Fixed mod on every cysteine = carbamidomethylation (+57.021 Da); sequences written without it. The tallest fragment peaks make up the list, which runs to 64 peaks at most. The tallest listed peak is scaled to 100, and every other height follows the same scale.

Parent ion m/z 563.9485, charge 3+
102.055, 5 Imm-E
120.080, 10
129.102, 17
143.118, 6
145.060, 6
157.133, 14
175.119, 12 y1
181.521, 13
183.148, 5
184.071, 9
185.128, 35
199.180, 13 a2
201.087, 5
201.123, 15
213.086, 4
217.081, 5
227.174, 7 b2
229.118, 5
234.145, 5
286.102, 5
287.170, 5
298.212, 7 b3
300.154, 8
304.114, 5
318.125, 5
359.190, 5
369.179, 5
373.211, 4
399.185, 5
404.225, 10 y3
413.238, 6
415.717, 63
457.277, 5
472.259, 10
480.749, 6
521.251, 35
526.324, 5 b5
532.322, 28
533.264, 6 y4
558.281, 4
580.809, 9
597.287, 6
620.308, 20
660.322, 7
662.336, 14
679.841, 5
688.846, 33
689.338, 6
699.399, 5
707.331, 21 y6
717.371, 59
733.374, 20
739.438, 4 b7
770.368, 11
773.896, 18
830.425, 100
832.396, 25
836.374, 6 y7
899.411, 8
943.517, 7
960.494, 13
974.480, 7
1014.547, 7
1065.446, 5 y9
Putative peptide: LLAEVVNDESSETQR (highly likely, 90%)
Elemental formula: C69H116N20O29 | Share of listed intensity explained: 12% | Cleavages seen: 10 of 14 | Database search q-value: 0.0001 | Protein match: XPA binding protein 2 family protein (TGME49_305240, A0A125YX83) | Residues: 226-240 | Organism: Toxoplasma gondii | Observed mass: 1688.824 Da | Order not fixed by the main ion series: E4-V5, T13-Q14
Probably co-isolated: GSGLSESLKDPVSVCR (3+), giving 145.060 (b2); 521.251 (y4); 717.371 (y6); 832.396 (y7); 960.494 (y8); 974.480 (b10)

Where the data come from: The sample originates from Toxoplasma gondii ME49. Sample details: strain: ME49; extract: in-gel tryptic digest. Protease for the digest: trypsin. The data come from Orbitrap Eclipse.